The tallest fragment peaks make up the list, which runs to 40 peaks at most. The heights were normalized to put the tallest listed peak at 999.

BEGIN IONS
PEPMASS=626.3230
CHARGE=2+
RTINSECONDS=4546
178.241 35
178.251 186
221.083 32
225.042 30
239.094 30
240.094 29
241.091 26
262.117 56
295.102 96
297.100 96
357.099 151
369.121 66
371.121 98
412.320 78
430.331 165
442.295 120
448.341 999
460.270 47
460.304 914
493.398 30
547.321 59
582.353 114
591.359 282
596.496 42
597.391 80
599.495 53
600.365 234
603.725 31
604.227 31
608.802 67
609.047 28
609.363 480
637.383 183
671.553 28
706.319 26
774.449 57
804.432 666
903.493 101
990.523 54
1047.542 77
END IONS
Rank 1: KTLGFNLESGW, 90%
Mods: none
Cleavages seen: 5 of 10
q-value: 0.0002
Protein: Helicase-like transcription factor (HLTF, Q14527)
Species: Homo sapiens
Order taken from the database: K1-F5, N6-L7
Annotated peaks: 262.117 -> y_2 | 547.321 -> b_5 | 774.449 -> b_7 | 903.493 -> b_8 | 990.523 -> b_9 | 1047.542 -> b_10

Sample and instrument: The sample originates from Homo sapiens. Recorded for this sample: material: CD34-enriched hematopoietic progenitor cells from mobilized blood; clinical group: benign (no hematological malignancy); extract: HLA class I peptides (W6/32 immunoaffinity); method: nano-LC-MS/MS, Orbitrap Fusion Lumos, CID, positive. The peptides were not produced by a protease digestion step. Method used for fragmentation: CID.